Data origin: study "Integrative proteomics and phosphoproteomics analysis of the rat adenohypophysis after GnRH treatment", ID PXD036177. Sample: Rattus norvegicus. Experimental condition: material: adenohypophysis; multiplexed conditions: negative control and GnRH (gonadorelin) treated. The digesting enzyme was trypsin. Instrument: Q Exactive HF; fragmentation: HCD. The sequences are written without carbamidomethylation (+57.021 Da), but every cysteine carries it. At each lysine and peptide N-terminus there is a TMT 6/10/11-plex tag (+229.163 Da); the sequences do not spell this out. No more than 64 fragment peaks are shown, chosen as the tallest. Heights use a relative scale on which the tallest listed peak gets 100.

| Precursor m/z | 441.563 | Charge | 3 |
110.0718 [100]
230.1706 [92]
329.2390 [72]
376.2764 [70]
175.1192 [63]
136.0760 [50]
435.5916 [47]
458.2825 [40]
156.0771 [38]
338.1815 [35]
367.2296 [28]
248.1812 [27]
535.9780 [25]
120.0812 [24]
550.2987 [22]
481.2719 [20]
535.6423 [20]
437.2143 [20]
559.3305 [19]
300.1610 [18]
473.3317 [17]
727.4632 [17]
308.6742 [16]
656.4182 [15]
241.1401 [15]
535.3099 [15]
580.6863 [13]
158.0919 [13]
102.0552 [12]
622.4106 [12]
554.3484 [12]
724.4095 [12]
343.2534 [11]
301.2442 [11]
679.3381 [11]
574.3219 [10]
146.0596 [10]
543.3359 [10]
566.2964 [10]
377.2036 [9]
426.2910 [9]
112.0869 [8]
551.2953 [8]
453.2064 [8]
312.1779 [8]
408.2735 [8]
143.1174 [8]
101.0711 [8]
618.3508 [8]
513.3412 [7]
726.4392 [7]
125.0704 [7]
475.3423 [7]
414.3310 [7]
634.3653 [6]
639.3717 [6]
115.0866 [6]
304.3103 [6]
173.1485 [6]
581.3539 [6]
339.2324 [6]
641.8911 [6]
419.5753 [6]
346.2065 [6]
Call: HNYEIFDR
ID confidence: high, 99%
Lower-ranked matches: none found
Formula: C57[13C]4H88N15[15N]O17 | Calculated mass: 1321.6618 Da | Intensity explained: 39% | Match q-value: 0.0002 | Order not shown by the fragments: F6-D7
Fragment annotation:
- immonium E, 102.0552
- immonium H, 110.0718
- immonium R-17, 112.0869
- immonium F, 120.0812
- immonium Y, 136.0760
- y1-17, 158.0919
- y1, 175.1192
- intact tag, 230.1706
- b2^2, 241.1401
- a1, 339.2324
- b1, 367.2296
- y3, 437.2143
- b2, 481.2719
- y4, 550.2987
- y5, 679.3381